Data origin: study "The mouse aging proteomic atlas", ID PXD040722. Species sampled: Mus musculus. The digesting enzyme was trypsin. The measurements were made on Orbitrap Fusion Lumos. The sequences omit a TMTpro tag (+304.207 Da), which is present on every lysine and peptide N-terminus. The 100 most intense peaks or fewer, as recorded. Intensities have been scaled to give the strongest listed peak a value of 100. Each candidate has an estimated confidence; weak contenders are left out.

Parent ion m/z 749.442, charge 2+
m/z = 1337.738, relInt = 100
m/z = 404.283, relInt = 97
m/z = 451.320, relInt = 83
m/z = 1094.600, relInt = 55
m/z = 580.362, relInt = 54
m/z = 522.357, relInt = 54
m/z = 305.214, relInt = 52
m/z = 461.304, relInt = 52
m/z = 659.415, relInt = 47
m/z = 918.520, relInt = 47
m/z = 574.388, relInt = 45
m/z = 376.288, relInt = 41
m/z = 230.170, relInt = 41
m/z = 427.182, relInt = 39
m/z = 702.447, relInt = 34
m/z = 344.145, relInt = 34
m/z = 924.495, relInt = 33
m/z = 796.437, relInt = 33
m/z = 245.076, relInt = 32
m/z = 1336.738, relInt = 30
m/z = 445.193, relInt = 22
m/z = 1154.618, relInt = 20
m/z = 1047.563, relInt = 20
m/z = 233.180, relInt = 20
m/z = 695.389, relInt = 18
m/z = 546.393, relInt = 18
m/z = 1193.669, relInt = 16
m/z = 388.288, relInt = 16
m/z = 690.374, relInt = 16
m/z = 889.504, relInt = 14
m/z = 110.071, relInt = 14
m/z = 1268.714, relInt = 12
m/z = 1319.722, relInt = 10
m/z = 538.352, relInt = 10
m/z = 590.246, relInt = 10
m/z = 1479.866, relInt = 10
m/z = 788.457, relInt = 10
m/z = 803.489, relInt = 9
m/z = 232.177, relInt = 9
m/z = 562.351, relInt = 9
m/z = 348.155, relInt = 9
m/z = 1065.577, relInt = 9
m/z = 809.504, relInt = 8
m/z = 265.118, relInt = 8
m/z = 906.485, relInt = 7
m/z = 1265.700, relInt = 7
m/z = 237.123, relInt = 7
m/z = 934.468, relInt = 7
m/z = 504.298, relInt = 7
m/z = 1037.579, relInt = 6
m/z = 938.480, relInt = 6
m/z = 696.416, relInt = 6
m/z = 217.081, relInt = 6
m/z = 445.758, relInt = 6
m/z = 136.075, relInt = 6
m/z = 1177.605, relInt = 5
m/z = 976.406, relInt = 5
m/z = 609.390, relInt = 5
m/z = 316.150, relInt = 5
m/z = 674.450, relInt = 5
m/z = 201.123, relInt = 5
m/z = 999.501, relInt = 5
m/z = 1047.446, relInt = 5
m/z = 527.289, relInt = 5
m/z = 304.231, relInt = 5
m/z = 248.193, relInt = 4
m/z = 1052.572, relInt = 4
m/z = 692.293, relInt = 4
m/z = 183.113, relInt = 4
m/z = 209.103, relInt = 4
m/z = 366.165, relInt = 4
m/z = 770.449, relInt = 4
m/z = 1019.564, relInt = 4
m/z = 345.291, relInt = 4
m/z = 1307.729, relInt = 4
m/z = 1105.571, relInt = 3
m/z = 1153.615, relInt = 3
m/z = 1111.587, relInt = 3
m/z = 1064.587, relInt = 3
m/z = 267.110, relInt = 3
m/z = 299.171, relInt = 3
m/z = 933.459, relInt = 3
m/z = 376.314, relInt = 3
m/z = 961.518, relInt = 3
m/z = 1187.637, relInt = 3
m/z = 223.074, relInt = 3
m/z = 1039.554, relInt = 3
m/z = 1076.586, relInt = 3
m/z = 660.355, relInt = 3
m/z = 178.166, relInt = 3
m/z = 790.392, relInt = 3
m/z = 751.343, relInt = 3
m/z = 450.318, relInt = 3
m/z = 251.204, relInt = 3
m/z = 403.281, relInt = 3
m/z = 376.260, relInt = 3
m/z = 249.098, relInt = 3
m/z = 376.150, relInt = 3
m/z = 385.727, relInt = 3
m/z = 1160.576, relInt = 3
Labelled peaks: 451.320 = y1, 580.362 = y2, 695.389 = y3, 796.437 = y4, 924.495 = y5, 1037.579 = y6, 1094.600 = y7, 404.283 = b1, 461.304 = b2, 574.388 = b3, 702.447 = b4, 803.489 = b5, 918.520 = b6, 1047.563 = b7, 562.351 = y2-H2O, 906.485 = y5-H2O, 1019.564 = y6-H2O, 1076.586 = y7-H2O, 376.288 = a1, 546.393 = a3, 674.450 = a4, 217.081 = TD internal, 245.076 = DE internal, 299.171 = GIQ internal, 305.214 = intact tag
Call: VGIQTDEK
Conf.: 0.99
Formula: C53[13C]14H114N12[15N]4O21
Monoisotopic mass: 1496.8696 Da
Intensity explained: 49%
Bond coverage: 7 of 7